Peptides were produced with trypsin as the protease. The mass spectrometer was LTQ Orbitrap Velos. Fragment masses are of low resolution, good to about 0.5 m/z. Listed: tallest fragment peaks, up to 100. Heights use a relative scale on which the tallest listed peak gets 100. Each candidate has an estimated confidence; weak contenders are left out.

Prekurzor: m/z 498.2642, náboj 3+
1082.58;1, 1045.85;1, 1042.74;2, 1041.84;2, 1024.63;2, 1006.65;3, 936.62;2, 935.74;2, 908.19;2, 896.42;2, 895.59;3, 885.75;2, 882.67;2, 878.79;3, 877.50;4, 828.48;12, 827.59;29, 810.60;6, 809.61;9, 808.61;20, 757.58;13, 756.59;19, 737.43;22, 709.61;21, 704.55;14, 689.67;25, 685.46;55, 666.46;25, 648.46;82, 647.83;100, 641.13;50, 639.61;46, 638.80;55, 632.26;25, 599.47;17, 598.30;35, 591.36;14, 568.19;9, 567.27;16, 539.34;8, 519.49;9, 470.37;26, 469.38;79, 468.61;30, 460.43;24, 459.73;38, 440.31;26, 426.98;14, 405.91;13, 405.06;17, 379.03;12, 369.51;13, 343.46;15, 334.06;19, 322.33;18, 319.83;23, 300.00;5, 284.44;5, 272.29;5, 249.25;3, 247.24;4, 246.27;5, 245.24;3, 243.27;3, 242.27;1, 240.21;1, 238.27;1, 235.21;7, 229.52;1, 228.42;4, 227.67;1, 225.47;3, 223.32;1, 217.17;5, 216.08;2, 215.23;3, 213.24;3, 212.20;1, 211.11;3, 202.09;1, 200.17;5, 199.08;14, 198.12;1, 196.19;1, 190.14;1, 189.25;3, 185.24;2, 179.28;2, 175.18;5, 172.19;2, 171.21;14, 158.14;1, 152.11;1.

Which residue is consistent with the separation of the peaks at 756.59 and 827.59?
The spacing of 71.00 matches alanine (A), whose residue mass is 71.04.

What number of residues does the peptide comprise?
Its length is 13 residues.

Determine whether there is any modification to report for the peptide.
No, there is none to report.

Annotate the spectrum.
y5 2+ (334.06) | b6 2+ (343.46) | y6 2+ (369.51) | b7 2+ (379.03) | y7 2+ (405.06) | y4 (519.49) | b5-H2O (539.34) | y5-H2O (648.46) | y5 (666.46) | b6 (685.46) | y12 2+ (689.67) | y6 (737.43) | b7 (756.59) | y7 (808.61) | y7 isotope (809.61) | b8 (827.59) | b8 isotope (828.48)

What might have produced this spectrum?
- DQEALQAAFLKMK | highly likely

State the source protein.
Guanylate cyclase soluble subunit beta-2 (GUCY1B2, O75343), residues 131 to 143.